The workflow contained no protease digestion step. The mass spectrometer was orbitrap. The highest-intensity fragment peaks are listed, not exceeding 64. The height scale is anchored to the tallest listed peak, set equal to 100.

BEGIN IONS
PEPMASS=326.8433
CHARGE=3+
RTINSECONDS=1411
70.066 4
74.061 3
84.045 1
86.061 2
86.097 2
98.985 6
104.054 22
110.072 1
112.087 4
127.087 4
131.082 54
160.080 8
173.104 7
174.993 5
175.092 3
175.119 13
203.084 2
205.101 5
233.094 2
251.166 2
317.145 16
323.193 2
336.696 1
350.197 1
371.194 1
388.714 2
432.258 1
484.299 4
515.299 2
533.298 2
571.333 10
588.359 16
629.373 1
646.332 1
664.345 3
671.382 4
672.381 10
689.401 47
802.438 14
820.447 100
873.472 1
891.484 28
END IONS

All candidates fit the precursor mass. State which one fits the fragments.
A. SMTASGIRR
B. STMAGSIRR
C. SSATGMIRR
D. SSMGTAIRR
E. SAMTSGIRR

Option E. Per candidate, the matched b and y ions number 4 for A, 3 for B, 2 for C, 2 for D and 6 for E.

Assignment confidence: 99%
Peak identities:
mz,ion
820.447,y7
131.082,a2
689.401,y6
891.484,y8
104.054,imm M
588.359,y5
802.438,y7-H2O
175.119,y1
672.381,y6-NH3
571.333,y5-NH3
205.101,internal MT-CO
484.299,y4-NH3
112.087,imm R-NH3
74.061,imm T
175.092,internal AM-CO
233.094,internal MT
86.097,imm L/I
251.166,y4++
203.084,internal AM
336.696,y6-NH3++
873.472,y8-H2O